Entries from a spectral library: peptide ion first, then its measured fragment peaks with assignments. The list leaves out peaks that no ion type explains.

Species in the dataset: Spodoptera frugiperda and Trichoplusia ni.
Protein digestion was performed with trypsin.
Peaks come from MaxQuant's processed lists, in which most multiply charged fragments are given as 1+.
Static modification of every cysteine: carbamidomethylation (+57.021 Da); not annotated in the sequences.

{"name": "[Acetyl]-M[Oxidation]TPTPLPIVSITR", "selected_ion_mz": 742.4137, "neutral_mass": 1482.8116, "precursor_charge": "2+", "mz": [175.119,190.053,227.103,291.101,300.155,308.197,310.212,370.142,409.245,471.188,476.283,575.352,785.487,898.570,995.624,1096.673,1175.706,1193.725], "intensity": [18,44,8,8,6,6,6,8,7,7,9,9,100,5,85,17,6,33], "label": ["y_1","b_1","b_2-CH4SO","b_2","int TPT","int PLP","int PIV","b_3-H2O","int PTPL","b_4-H2O","y_4","y_5","y_7","y_8","y_9","y_10","y_11-H2O","y_11"]}
Estimated confidence: very high, 99%

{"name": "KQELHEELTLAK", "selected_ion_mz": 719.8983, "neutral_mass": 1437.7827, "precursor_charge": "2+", "mz": [110.072,129.102,130.086,147.113,200.139,218.150,239.150,240.134,257.161,331.233,432.282,545.781,636.345,803.448,894.432,940.509,1053.599,1090.554,1108.564,1182.641,1292.677], "intensity": [18,100,35,55,10,53,12,16,12,17,14,32,12,17,24,27,12,17,46,18,39], "label": ["imm H","y_1-H2O","y_1-NH3","y_1","y_2-H2O","y_2","b_2-H2O","b_2-NH3","b_2","y_3","y_4","b_9-H2O++","b_5","y_7","b_7","y_8","y_9","b_9-H2O","b_9","y_10","b_11"]}
Estimated confidence: very high, 99%

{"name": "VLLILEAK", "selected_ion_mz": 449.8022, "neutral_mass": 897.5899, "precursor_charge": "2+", "mz": [129.102,130.086,147.113,185.165,200.140,213.160,218.150,314.171,326.244,329.183,340.259,347.192,356.218,427.255,460.277,469.299,573.361,686.444,799.529], "intensity": [38,27,43,100,7,43,38,11,5,22,13,15,10,8,36,14,25,44,10], "label": ["y_1-H2O","y_1-NH3","y_1","a_2","y_2-H2O","b_2","y_2","int LEA","b_3","y_3-H2O","int LLI","y_3","int ILE","int ILEA","y_4","int LILE","y_5","y_6","y_7"]}
Estimated confidence: very high, 99%